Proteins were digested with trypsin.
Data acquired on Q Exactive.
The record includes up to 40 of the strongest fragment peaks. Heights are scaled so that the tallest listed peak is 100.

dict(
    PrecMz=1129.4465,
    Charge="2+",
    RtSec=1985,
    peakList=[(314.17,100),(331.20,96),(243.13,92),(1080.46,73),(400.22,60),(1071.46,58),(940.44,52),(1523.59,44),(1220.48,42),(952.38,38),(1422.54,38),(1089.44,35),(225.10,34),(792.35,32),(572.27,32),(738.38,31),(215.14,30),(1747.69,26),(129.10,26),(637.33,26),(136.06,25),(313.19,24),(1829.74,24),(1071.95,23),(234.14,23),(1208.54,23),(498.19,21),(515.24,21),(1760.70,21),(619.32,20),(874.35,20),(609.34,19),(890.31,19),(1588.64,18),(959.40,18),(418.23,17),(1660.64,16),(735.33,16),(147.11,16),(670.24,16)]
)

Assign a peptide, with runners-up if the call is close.
LEAVSHTSDMHC(+57.02)GYGDS(+79.97)PSK - 99%

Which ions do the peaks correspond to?
- y1-H2O, 129.10
- y1, 147.11
- a2, 215.14
- SH internal, 225.10
- y2, 234.14
- b2, 243.13
- y3-H2O, 313.19
- b3, 314.17
- y3, 331.20
- y4-H3PO4, 400.22
- y4, 498.19
- y5-H3PO4, 515.24
- y6-H3PO4, 572.27
- a6, 609.34
- b6-H2O, 619.32
- b6, 637.33
- y6, 670.24
- y7-H3PO4, 735.33
- b7, 738.38
- y8-H3PO4, 792.35
- y16-H3PO4 2+, 874.35
- b9, 940.44
- y9-H3PO4, 952.38
- y18-H3PO4 2+, 959.40
- precursor-H3PO4 2+, 1080.46
- y10-H3PO4, 1089.44
- b11, 1208.54
- y11-H3PO4, 1220.48
- y13-H3PO4, 1422.54
- y14-H3PO4, 1523.59
- b14, 1588.64
- y15-H3PO4, 1660.64
- y16-H3PO4, 1747.69
- b16, 1760.70

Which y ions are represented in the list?
y1, y2, y3, y4 and y6.